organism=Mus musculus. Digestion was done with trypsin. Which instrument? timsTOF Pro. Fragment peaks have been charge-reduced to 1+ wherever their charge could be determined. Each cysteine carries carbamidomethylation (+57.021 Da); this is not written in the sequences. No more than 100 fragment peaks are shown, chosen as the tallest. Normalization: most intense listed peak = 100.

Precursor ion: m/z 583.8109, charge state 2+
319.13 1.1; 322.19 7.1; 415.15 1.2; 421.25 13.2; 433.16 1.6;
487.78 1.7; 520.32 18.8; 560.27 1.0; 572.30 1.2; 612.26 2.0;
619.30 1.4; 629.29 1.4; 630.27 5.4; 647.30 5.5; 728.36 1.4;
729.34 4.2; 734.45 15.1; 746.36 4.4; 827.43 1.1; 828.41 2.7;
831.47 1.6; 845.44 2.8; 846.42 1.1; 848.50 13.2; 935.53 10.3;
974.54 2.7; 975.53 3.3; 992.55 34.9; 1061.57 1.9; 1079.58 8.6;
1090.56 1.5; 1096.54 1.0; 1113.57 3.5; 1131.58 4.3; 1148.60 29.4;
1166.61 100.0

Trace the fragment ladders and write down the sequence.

Neutral precursor mass: 1165.607 Da, from m/z 583.8109 at charge 2+.

y ladder (C-terminus first), start = water + proton (19.018):
y2 322.19: +303.17 = possibly F + R (order not shown)
y3 421.25: +99.06 = V
y4 520.32: +99.07 = V
y(n) 734.45: +214.13 = possibly L/I + T (order not shown)
y(n) 848.50: +114.05 = N
y(n) 935.53: +87.03 = S
y(n) 992.55: +57.02 = G
y(n) 1079.58: +87.03 = S
Spacing between the final y ion and MH+: 87.03 = S

With a proton (1.007) as the starting point, the b ladder from the N-terminus reads:
b(n) 319.13: +318.12 = a gap, left open
b(n) 433.16: +114.03 = N
b(n) 647.30: +214.14 = possibly L/I + T (order not shown)
b(n) 746.36: +99.06 = V
b(n) 845.44: +99.08 = V
MH+ less water exceeds the last b ion by 303.16, corresponding to possibly F + R (order not shown)

These singly charged ions give only part of the sequence: SSGSN{214.14}VV{303.17}.

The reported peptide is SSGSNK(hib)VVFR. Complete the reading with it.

K(hib) weighs 214.132, for the gap of 214.14.
FR weighs 303.170, for the gap of 303.17.
Whole peptide: calculated 1165.609 Da, measured 1165.607.

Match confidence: high, 90%
Fragment assignments: 319.13 b4, 322.19 y2, 415.15 b5-H2O, 421.25 y3, 433.16 b5, 487.78 y8-H2O++, 520.32 y4, 619.30 a6, 629.29 b6-H2O, 630.27 b6-NH3, 647.30 b6, 728.36 b7-H2O, 729.34 b7-NH3, 734.45 y5, 746.36 b7, 827.43 b8-H2O, 828.41 b8-NH3, 831.47 y6-NH3, 845.44 b8, 848.50 y6, 935.53 y7, 974.54 y8-H2O, 975.53 y8-NH3, 992.55 y8, 1061.57 y9-H2O, 1079.58 y9, 1166.61 precursor